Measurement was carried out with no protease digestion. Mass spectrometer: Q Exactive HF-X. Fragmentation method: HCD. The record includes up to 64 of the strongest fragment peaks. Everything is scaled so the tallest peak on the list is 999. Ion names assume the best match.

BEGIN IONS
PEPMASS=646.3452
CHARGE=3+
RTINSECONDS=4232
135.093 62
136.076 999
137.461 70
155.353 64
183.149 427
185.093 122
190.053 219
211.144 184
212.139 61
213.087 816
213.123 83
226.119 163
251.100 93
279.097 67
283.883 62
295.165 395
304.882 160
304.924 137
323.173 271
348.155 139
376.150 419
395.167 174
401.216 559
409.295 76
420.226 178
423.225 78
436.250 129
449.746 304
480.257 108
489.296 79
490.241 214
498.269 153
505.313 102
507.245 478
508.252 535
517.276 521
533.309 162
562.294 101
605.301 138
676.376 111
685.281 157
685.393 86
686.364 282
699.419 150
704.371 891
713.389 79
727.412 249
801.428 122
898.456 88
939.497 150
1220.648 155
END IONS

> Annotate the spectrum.
ion	m/z
y(2) +YI	295.17
y(4) +PD	507.25
b(4)	395.17
b(5) +L	508.25
b(6) +P	605.30
b(7) +V	704.37
b(8) +P	801.43
b(8) 2+	401.22
b(9) 2+ +P	449.75
b(10) 2+ +P	498.27
b(12) +PQ	1220.65
b(5)-H2O	490.24
b(7)-H2O	686.36
a(5)	480.26
a(7)	676.38
int(LP-CO)	183.15
int(PD-CO)	185.09
int(LP)	211.14
int(PD)	213.09
int(PQ)	226.12
int(DY)	279.10
int(PPQ)	323.17
int(PDY)	376.15
int(PPPQ)	420.23
int(PIPD)	423.23
int(PPPPQ)	517.28
int(PPQPI)	533.31
imm Y	136.08

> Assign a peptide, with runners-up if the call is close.
EGAHLPVPPPPQPIPDYI (confident)

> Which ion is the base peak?
That peak, m/z 136.076, is imm Y: the immonium ion of tyrosine.

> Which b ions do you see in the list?
b4, b5, b6, b7, b8, b9, b10 and b12.

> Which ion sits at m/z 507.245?
The peak at m/z 507.245 belongs to y(4), i.e. the last 4 residues (PDYI), charge 1+.